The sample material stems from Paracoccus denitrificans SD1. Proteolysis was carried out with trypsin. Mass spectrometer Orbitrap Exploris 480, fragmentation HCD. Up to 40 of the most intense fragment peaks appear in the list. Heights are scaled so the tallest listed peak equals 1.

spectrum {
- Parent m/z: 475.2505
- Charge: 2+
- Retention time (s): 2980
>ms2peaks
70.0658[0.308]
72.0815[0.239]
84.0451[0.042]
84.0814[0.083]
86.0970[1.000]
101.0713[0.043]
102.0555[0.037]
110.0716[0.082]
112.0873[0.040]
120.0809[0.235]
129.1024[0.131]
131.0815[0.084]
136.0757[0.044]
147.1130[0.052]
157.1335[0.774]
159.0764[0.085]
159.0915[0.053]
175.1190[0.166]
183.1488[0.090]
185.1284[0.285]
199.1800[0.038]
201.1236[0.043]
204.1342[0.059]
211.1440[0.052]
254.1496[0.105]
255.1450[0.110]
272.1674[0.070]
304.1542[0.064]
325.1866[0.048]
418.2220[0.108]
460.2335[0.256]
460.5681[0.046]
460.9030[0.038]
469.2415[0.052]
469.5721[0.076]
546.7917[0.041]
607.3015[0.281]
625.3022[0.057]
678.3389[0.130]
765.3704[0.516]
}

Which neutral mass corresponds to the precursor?
Mass (neutral) 948.486 Da, computed as (m/z − 1.00728) × 2.

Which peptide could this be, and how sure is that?
ALSAFGMPR (0.99)

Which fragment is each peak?
  175.1190 y(1)
  460.2335 y(4)
  607.3015 y(5)
  304.1542 y(5)++
  765.3704 y(7)
  185.1284 b(2)
  255.1450 y(2)-NH3
  254.1496 b(3)-H2O
  325.1866 b(4)-H2O
  157.1335 a(2)
  131.0815 internal SA-CO
  159.0764 internal SA
  201.1236 internal LS
  70.0658 imm P
  86.0970 imm L/I
  112.0873 imm R-NH3
  120.0809 imm F